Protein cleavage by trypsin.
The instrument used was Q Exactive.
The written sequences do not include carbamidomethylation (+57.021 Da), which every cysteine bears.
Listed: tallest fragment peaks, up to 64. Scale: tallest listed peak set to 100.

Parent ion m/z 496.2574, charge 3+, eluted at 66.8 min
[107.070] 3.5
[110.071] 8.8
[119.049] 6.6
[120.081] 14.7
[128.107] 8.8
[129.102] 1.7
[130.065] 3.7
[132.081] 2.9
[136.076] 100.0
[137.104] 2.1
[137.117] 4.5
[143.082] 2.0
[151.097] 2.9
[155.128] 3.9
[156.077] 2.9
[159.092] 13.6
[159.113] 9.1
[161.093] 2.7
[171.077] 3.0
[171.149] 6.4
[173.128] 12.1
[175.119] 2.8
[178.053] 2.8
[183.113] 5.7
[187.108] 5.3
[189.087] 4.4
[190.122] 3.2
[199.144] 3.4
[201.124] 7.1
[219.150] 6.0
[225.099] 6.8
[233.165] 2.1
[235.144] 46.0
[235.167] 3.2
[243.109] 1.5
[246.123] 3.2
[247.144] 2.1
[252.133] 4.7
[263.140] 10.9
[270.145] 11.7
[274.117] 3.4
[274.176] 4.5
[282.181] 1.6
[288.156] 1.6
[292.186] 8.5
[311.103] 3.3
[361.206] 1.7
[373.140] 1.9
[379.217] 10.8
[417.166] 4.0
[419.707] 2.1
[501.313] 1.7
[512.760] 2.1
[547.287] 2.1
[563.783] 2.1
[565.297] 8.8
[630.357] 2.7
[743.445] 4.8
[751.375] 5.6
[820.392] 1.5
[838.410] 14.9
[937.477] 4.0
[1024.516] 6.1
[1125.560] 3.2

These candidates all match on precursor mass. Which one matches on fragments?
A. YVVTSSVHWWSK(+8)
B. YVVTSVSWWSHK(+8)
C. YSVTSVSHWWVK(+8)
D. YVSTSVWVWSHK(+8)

YVVTSVSWWSHK(+8), option B. Matched b and y ion counts: 7 for A, 12 for B, 1 for C and 5 for D.

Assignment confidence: 99%
Fragment matches:
155.128  y1
292.186  y2
379.217  y3
565.297  y4
751.375  y5
838.410  y6
419.707  y6^2
937.477  y7
1024.516  y8
512.760  y8^2
1125.560  y9
263.140  b2
137.117  y1-H2O
274.176  y2-H2O
361.206  y3-H2O
547.287  y4-H2O
820.392  y6-H2O
235.144  a2
159.113  int. SV-CO
161.093  int. TS-CO
171.077  int. TS-H2O
171.149  int. VV-CO
173.128  int. VT-CO
183.113  int. VT-H2O
187.108  int. SV
189.087  int. TS
199.144  int. VV
201.124  int. VT
225.099  int. SH
246.123  int. SW-CO
270.145  int. VTS-H2O
274.117  int. SW
288.156  int. VTS
110.071  imm. H
136.076  imm. Y
159.092  imm. W